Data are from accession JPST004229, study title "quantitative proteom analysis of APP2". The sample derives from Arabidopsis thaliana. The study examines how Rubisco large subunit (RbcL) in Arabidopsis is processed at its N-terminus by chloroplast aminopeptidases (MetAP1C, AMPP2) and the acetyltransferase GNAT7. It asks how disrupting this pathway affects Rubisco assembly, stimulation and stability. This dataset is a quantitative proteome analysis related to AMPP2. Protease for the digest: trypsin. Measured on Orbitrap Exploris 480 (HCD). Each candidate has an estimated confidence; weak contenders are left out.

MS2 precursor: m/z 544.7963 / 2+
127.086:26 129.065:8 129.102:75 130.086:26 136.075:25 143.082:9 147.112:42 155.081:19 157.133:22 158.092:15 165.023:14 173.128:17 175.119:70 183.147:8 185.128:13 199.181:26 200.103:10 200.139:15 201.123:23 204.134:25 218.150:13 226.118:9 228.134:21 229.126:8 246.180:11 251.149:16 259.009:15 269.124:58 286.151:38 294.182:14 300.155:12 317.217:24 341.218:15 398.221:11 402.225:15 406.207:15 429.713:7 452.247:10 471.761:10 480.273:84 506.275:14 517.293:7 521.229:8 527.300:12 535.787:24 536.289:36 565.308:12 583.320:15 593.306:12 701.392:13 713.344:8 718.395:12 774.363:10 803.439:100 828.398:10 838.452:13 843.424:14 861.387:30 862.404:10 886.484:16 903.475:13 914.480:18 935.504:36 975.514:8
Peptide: ERPLSPYAR
How sure: 0.99
Close rivals: none in contention
Modifications: none; Formula: C48H77N15O14; Share of listed intensity explained: 46%; Bonds covered: 6 of 8; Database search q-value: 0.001; Order taken from the database: P3-L4, P6-Y7
Fragment assignments:
175.119  y1 +R
506.275  y4 +PYA
593.306  y5 +S
803.439  y7 +PL
402.225  y7^2+
480.273  y8^2+ +R
286.151  b2 +ER
583.320  b5 +PLS
843.424  b7 +PY
914.480  b8 +A
158.092  y1-NH3
229.126  y2-NH3
471.761  y8-NH3^2+
269.124  b2-NH3
565.308  b5-H2O
886.484  a8
535.787  prec-H2O^2+
536.289  prec-NH3^2+
173.128  int(LS-CO)
201.123  int(LS)
136.075  Imm-Y